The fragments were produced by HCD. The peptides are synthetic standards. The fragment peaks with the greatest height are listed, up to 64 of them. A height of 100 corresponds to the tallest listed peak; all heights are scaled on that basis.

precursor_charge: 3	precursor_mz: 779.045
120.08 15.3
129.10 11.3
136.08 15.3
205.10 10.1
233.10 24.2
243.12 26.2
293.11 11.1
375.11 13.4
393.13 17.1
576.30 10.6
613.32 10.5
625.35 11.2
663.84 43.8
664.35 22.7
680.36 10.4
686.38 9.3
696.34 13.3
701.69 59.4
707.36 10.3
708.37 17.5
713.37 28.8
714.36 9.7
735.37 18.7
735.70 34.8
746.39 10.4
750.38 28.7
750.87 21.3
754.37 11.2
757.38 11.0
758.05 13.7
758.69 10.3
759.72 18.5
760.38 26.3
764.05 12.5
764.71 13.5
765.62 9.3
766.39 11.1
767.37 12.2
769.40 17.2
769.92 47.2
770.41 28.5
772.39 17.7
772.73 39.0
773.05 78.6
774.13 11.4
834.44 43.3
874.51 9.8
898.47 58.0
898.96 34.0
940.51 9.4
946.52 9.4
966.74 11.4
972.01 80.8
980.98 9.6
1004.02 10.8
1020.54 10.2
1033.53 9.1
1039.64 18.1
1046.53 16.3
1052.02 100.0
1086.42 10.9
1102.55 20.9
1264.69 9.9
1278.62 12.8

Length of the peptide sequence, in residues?
19 residues long.

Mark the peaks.
| m/z | ion |
|---|---|
| 120.08 | imm. F |
| 205.10 | a2 |
| 233.10 | b2 |
| 375.11 | b3-H2O |
| 393.13 | b3 |
| 613.32 | y10++ |
| 663.84 | y11++ |
| 701.69 | y17+++ |
| 708.37 | y6 |
| 713.37 | y12++ |
| 769.92 | y13++ |
| 773.05 | precursor-H2O+++ |
| 834.44 | y14++ |
| 898.47 | y15++ |
| 972.01 | y16++ |
| 1052.02 | y17++ |
| 1102.55 | y18++ |

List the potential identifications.
MTC(+57.02)FQELVTFRDVAIDFSR (very high, 99%)